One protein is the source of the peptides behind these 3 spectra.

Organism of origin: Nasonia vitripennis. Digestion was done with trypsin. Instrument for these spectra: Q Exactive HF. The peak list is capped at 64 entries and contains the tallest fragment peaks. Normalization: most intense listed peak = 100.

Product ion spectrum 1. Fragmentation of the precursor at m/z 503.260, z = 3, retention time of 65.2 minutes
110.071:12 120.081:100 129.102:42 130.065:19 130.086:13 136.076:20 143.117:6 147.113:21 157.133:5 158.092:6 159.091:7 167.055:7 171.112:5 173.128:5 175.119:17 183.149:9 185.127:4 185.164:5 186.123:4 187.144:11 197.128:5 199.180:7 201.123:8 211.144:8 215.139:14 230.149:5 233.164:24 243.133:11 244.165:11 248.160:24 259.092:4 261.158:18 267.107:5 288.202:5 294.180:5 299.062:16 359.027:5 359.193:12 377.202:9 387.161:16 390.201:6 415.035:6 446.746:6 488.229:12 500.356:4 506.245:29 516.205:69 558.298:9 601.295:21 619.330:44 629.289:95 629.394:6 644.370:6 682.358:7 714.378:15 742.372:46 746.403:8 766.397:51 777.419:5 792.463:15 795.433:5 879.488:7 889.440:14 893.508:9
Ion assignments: y1+ = 147.113, y2+ = 248.160, y3+ = 377.202, y4+ = 506.245, y5+ = 619.330, y6+ = 766.397, y7+ = 879.488, b3+ = 387.161, b4+ = 516.205, b5+ = 629.289, b6+ = 742.372, b7+ = 889.440, y1-H2O+ = 129.102, y1-NH3+ = 130.086, y2-H2O+ = 230.149, y3-H2O+ = 359.193, y4-H2O+ = 488.229, a5+ = 601.295, a6+ = 714.378, int. EL-CO = 215.139, int. LF-CO = 233.164, int. EL = 243.133, int. EE = 259.092, int. LF = 261.158, int. FLE = 390.201, F immonium = 120.081
Interpretation: RDDELLFLEETK
Certainty: 99%
Competing matches: none in contention

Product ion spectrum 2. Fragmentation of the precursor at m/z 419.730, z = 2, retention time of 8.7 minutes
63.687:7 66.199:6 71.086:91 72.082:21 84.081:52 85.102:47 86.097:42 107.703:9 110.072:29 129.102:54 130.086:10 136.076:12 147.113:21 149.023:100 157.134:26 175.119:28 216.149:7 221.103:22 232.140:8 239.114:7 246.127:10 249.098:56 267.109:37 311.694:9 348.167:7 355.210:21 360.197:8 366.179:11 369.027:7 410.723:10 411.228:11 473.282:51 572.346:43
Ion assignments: y1+ = 175.119, y2+ = 232.140, y3+ = 360.197, y4+ = 473.282, y5+ = 572.346, y6++ = 355.210, b2+ = 267.109, b3+ = 366.179, b2-H2O+ = 249.098, b3-H2O+ = 348.167, a2+ = 239.114, precursor-H2O++ = 410.723, V immonium = 72.082, L/I immonium = 86.097, H immonium = 110.072
Interpretation: EHVIQGR
Certainty: 99%
Competing matches: none in contention

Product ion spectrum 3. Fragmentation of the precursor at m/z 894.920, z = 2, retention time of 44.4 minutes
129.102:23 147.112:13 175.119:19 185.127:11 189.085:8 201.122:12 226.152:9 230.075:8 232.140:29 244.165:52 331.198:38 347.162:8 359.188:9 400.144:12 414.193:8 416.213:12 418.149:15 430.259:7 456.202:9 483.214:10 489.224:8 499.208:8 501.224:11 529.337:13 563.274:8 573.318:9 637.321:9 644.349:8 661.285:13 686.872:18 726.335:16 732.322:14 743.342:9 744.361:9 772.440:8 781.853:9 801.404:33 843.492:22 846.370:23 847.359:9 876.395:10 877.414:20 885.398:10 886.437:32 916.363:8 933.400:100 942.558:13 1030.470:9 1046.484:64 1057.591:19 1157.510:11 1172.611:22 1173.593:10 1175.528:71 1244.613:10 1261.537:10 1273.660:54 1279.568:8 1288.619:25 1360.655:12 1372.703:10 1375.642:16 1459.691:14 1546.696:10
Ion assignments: y1+ = 175.119, y2+ = 232.140, y3+ = 347.162, y6+ = 661.285, y7+ = 732.322, y8+ = 846.370, y9+ = 933.400, y10+ = 1046.484, y11+ = 1175.528, y12+ = 1288.619, y13+ = 1375.642, b2+ = 185.127, b4+ = 414.193, b5+ = 501.224, b7+ = 743.342, y9-NH3+ = 916.363, y11-H2O+ = 1157.510, b5-H2O+ = 483.214, b7-NH3+ = 726.335, int. SL = 201.122, int. DN = 230.075
Interpretation: LADNSLEISNANEADGR
Certainty: 99%
Competing matches: none in contention

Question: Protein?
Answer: Ig-like domain-containing protein (A0A7M7GIZ4).

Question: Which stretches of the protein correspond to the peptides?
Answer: RDDELLFLEETK (85-96), LADNSLEISNANEADGR (108-124), EHVIQGR (418-424).

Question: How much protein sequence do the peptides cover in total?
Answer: In residues: 36 of 507, or 7%.